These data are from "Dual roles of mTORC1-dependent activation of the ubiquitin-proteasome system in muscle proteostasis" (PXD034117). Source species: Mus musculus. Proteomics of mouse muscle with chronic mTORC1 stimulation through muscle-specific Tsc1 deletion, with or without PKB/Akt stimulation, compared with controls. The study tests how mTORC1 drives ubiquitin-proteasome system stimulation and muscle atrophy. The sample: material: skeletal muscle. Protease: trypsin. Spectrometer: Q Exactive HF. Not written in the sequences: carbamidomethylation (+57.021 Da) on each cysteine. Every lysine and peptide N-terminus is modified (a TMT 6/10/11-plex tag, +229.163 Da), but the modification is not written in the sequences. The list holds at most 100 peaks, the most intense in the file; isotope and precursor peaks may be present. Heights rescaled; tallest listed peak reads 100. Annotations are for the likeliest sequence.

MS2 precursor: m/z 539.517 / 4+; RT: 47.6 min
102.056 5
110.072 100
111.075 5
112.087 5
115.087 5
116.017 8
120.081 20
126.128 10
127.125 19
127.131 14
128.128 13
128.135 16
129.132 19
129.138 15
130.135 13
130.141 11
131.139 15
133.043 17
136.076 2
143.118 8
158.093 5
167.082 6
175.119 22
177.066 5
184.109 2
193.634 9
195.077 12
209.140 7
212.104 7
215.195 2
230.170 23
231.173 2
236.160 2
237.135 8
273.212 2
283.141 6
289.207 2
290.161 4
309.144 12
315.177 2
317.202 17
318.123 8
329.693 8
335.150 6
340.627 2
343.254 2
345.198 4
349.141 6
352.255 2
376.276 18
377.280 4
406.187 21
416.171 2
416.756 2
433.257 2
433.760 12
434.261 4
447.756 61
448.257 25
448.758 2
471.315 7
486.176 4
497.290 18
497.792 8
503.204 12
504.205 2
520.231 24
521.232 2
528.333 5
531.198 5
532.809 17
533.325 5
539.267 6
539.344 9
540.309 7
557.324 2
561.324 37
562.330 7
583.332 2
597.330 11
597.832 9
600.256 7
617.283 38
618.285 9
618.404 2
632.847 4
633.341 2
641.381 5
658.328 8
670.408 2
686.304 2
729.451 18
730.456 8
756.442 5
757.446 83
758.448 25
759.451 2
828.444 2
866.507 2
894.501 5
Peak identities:
| m/z | ion |
|---|---|
| 102.056 | E immonium |
| 110.072 | H immonium |
| 111.075 | H immonium isotope |
| 112.087 | R-NH3 immonium |
| 120.081 | F immonium |
| 126.128 | reporter |
| 127.125 | reporter |
| 127.131 | reporter |
| 128.128 | reporter |
| 128.135 | reporter |
| 129.132 | reporter |
| 129.138 | reporter |
| 130.135 | reporter |
| 130.141 | reporter |
| 131.139 | reporter |
| 133.043 | C(cam) immonium |
| 158.093 | y1-NH3 |
| 175.119 | y1 |
| 184.109 | int. NP-CO |
| 209.140 | int. VH-CO |
| 212.104 | int. NP |
| 230.170 | cleaved tag |
| 231.173 | cleaved tag isotope |
| 237.135 | int. VH |
| 283.141 | int. PNA |
| 289.207 | a1 |
| 309.144 | y5^2+ |
| 317.202 | b1 |
| 318.123 | y2-NH3 |
| 335.150 | y2 |
| 406.187 | y3 |
| 433.257 | int. PVHV |
| 447.756 | b6^2+ |
| 448.257 | b6^2+ isotope |
| 448.758 | b6^2+ 2nd isotope |
| 486.176 | int. CNPN |
| 497.290 | b7^2+ |
| 497.792 | b7^2+ isotope |
| 503.204 | y4-NH3 |
| 504.205 | y4-NH3 isotope |
| 520.231 | y4 |
| 521.232 | y4 isotope |
| 532.809 | b8^2+ |
| 533.325 | a3 |
| 561.324 | b3 |
| 562.330 | b3 isotope |
| 597.330 | b9^2+ |
| 597.832 | b9^2+ isotope |
| 600.256 | y5-NH3 |
| 617.283 | y5 |
| 618.285 | y5 isotope |
| 632.847 | b10^2+ |
| 729.451 | a5 |
| 730.456 | a5 isotope |
| 757.446 | b5 |
| 758.448 | b5 isotope |
| 759.451 | b5 2nd isotope |
| 866.507 | a6 |
| 894.501 | b6 |
Sequence: SPFPVHVAEACNPNACR
Est. probability: 99%
Mods: only the fixed ones
Chemical formula: C89[13C]4H144N27[15N]O27S2
Cleavages seen: 13 of 16
Protein match: Filamin-C (Flnc, Q8VHX6)
Position in protein: 463-479
Organism: Mus musculus
Observed mass: 2154.039 Da